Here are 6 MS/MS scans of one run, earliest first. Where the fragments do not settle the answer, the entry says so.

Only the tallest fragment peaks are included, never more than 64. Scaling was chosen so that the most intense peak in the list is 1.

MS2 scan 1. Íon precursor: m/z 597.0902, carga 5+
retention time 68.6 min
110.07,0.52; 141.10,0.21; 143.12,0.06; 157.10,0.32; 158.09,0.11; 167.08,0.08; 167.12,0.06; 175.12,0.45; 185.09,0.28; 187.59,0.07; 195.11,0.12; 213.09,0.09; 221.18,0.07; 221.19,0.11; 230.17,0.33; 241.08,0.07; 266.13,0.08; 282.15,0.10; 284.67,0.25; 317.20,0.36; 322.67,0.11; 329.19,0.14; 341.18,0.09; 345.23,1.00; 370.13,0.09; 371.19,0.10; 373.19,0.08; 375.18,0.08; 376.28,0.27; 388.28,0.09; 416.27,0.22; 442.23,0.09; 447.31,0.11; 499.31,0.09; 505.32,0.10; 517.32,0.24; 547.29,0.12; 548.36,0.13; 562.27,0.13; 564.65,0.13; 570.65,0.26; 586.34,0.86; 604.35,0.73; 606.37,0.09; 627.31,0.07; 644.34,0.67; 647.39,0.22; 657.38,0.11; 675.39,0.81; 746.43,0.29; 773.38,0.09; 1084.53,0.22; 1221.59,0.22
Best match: [+229.1629]-SVTSAAPPS[+79.9663]PATTHQHSLEEPSN[+0.9840]GIR
Conf.: 0.90
Elemental formula: C120[13C]4H199N35[15N]O47P; Calculated monoisotopic mass: 2980.4130 Da; Observed mass: 2980.415 Da; Residues whose order the peaks leave open: P7-E19, S22-N23, G24-I25
Fragment ions: 110.07 = Imm-H; 157.10 = PS-CO internal; 158.09 = y1-NH3; 167.08 = PS-H2O internal; 167.12 = PP-CO internal; 175.12 = y1; 185.09 = PS internal; 195.11 = PP internal; 230.17 = intact tag; 266.13 = HQ internal; 317.20 = b1; 322.67 = y6(2+); 345.23 = y3; 371.19 = PATT internal; 388.28 = a2; 416.27 = b2; 499.31 = b3-H2O; 517.32 = b3; 547.29 = y5; 586.34 = b4-H2O; 604.35 = b4; 627.31 = y6-NH3; 644.34 = y6; 647.39 = a5; 657.38 = b5-H2O; 675.39 = b5; 746.43 = b6; 773.38 = y7; 1084.53 = y10-H2O; 1221.59 = y11-H2O

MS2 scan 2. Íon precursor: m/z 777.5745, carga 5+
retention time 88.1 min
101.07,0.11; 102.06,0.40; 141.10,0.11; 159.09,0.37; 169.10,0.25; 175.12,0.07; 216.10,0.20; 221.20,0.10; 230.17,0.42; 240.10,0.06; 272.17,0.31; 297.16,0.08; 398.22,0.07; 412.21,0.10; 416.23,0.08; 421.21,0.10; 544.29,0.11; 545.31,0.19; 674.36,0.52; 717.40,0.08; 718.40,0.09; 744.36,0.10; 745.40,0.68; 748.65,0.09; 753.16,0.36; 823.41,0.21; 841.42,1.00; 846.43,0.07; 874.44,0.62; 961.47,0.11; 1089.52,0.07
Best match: [+229.1629]-VSEEAESQQWDTSK[+229.1629]GDQVS[+79.9663]QNGLPAEQGSPR with an M+1 precursor
Conf.: 0.35
Not ruled out: [+229.1629]-VSEEAESQQWDTS[+79.9663]K[+229.1629]GDQVSQNGLPAEQGSPR with an M+1 precursor (0.25); [+229.1629]-VSEEAESQQWDT[+79.9663]SK[+229.1629]GDQVSQNGLPAEQGSPR with an M+1 precursor (0.20)
Observed mass: 3882.836 Da (M+1 peak)
Fragment ions (first sequence): 101.07 = Imm-Q; 102.06 = Imm-E; 141.10 = PA-CO internal; 159.09 = Imm-W; 169.10 = PA internal; 175.12 = y1; 216.10 = SQ internal; 230.17 = intact tag; 272.17 = y2; 398.22 = y4-H2O; 412.21 = y8-H2O(2+); 416.23 = y4; 421.21 = y8(2+); 544.29 = y5; 545.31 = b3; 674.36 = b4; 717.40 = a5; 744.36 = y7; 745.40 = b5; 823.41 = y8-H2O; 841.42 = y8; 874.44 = b6; 961.47 = b7; 1089.52 = b8

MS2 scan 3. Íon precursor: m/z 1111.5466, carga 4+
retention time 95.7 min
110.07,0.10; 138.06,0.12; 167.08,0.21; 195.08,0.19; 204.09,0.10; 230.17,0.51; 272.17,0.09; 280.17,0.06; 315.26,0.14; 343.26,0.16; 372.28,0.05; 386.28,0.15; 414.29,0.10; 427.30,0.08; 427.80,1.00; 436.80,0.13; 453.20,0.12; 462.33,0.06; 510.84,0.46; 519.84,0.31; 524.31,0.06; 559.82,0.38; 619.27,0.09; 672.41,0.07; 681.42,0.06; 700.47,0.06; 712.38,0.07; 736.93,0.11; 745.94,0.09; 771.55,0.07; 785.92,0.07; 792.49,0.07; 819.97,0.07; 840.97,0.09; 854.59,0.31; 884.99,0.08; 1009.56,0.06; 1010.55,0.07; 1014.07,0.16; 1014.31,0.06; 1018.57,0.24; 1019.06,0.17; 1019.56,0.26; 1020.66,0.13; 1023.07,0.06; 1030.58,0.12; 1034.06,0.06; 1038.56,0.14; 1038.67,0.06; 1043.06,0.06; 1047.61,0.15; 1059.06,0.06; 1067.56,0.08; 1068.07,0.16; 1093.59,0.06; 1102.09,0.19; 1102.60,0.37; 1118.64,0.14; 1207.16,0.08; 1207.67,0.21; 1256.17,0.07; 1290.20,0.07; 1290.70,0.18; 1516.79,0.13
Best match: unidentified
Observed mass: 4442.157 Da

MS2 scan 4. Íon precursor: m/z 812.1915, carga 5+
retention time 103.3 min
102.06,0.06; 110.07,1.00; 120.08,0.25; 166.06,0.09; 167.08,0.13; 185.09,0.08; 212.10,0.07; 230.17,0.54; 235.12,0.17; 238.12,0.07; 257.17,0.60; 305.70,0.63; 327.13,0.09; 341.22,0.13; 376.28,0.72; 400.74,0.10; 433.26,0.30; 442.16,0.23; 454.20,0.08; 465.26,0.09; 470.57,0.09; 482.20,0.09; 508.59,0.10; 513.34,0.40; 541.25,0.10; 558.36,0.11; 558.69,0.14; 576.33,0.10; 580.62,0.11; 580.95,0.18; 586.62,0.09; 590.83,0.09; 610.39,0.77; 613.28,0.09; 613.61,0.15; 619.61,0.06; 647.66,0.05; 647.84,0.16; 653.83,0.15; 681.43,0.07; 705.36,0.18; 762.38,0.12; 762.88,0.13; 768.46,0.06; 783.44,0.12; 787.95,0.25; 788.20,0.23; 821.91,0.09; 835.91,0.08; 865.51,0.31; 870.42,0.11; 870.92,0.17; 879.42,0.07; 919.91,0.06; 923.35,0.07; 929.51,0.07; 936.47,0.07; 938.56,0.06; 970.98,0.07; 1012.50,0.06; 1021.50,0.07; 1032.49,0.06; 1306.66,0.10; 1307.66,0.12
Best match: [+229.1629]-FRT[+79.9663]PSELHNDNFSLSTIAEGSHPNDDPSAPHK[+229.1629] with an M+1 precursor
Conf.: 0.60
Not ruled out: [+229.1629]-FRTPS[+79.9663]ELHNDNFSLSTIAEGSHPNDDPSAPHK[+229.1629] with an M+1 precursor (0.30)
Observed mass: 4055.921 Da (M+1 peak)
Fragment ions (first sequence): 102.06 = Imm-E; 110.07 = Imm-H; 120.08 = Imm-F; 167.08 = PS-H2O internal; 185.09 = PS internal; 212.10 = PN internal; 230.17 = intact tag; 235.12 = HP internal; 257.17 = y2(2+); 305.70 = y3(2+); 327.13 = PND internal; 341.22 = y4(2+); 376.28 = y1; 400.74 = b5-H3PO4(2+); 433.26 = y6(2+); 442.16 = PNDD internal; 465.26 = b6-H3PO4(2+); 513.34 = y2; 610.39 = y3; 653.83 = y10(2+); 681.43 = y4; 768.46 = y5; 865.51 = y6; 929.51 = b6-H3PO4; 1306.66 = y10; 1307.66 = y10 iso1

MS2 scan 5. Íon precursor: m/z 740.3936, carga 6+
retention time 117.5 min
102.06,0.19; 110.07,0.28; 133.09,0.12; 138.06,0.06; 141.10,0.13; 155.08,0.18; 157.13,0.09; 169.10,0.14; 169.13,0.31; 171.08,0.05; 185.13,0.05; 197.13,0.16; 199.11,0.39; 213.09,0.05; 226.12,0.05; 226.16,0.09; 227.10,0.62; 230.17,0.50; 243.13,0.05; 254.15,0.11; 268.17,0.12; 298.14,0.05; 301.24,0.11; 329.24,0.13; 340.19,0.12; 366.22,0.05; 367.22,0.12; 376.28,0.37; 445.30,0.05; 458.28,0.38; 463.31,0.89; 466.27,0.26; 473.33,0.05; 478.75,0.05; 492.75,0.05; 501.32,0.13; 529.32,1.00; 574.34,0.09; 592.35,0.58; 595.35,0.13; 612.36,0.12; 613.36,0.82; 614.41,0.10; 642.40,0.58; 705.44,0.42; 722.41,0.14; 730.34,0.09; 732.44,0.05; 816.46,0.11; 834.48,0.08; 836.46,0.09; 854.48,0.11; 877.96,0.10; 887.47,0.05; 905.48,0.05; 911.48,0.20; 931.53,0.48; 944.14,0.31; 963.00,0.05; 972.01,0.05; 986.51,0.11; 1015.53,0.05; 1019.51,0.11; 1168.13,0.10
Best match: [+229.1629]-VEAIPN[+0.9840]S[+79.9663]K[+229.1629]SEEETSPLVTHQNPAGPVAIAPELESK[+229.1629]
Conf.: 0.80
Observed mass: 4436.318 Da
Fragment ions: 102.06 = Imm-E; 110.07 = Imm-H; 141.10 = PA-CO internal; 155.08 = GP internal; 157.13 = AI-CO internal; 169.10 = PA internal; 169.13 = PV-CO internal; 185.13 = AI internal; 197.13 = PV internal; 199.11 = PE-CO internal; 213.09 = PN[+0.9840] internal; 226.12 = PAG internal; 227.10 = PE internal; 230.17 = intact tag; 243.13 = EL internal; 254.15 = GPV internal; 268.17 = PVA internal; 298.14 = APE internal; 301.24 = a1; 329.24 = b1; 340.19 = PEL internal; 376.28 = y1; 445.30 = y2-H2O; 458.28 = b2; 463.31 = y2; 466.27 = y6(2+); 501.32 = a3; 529.32 = b3; 574.34 = y3-H2O; 592.35 = y3; 614.41 = a4; 642.40 = b4; 705.44 = y4; 816.46 = y5-H2O; 834.48 = y5; 854.48 = b6; 877.96 = b12-H3PO4(2+); 931.53 = y6; 944.14 = b21(3+); 972.01 = b14-H3PO4(2+)

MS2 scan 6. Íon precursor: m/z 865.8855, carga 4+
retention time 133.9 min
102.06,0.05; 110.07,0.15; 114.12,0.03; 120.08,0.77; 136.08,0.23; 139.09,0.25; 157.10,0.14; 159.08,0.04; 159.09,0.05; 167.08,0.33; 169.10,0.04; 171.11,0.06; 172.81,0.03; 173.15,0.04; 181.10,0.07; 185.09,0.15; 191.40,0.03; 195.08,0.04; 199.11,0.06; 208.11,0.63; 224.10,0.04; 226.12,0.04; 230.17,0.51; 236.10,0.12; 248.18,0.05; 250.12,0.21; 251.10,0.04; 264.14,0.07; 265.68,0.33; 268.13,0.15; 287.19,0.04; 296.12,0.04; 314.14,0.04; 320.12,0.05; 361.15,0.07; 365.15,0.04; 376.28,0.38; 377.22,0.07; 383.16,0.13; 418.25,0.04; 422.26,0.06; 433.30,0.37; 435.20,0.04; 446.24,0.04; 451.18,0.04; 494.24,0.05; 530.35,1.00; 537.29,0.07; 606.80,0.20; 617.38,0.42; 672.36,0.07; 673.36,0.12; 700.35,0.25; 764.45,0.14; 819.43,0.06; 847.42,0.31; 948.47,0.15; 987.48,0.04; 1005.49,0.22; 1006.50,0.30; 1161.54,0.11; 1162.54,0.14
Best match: [+229.1629]-GYSYFTGSS[+79.9663]PPLS[+79.9663]PSTPSES[+79.9663]PTFSPGK[+229.1629]
Conf.: 0.30
Not ruled out: [+229.1629]-GYSYFTGSS[+79.9663]PPLS[+79.9663]PST[+79.9663]PSESPTFSPGK[+229.1629] (0.25); [+229.1629]-GYSYFTGSS[+79.9663]PPLS[+79.9663]PS[+79.9663]TPSESPTFSPGK[+229.1629] (0.10); [+229.1629]-GYSYFTGSS[+79.9663]PPLS[+79.9663]PSTPS[+79.9663]ESPTFSPGK[+229.1629] (0.05)
Observed mass: 3459.513 Da
Fragment ions (first sequence): 102.06 = Imm-E; 120.08 = Imm-F; 136.08 = Imm-Y; 157.10 = PS-CO internal; 159.08 = TG internal; 167.08 = PS-H2O internal; 171.11 = TP-CO internal; 181.10 = TP-H2O internal; 185.09 = PS internal; 199.11 = TP internal; 230.17 = intact tag; 251.10 = YS internal; 265.68 = y3(2+); 287.19 = b1; 296.12 = PSE-H2O internal; 314.14 = PSE internal; 376.28 = y1; 422.26 = a2; 433.30 = y2; 530.35 = y3; 537.29 = b3; 617.38 = y4; 672.36 = a4; 700.35 = b4; 764.45 = y5; 819.43 = a5; 847.42 = b5; 948.47 = b6; 987.48 = b7-H2O; 1005.49 = b7; 1161.54 = b9-H3PO4; 1162.54 = b9-H3PO4 iso1

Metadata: The analysed material came from Mus musculus. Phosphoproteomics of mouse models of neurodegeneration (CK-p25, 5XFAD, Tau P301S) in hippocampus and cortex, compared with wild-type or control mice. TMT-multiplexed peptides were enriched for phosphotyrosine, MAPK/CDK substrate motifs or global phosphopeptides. Proteins were proteolysed with trypsin. The peptide ions were fragmented by HCD.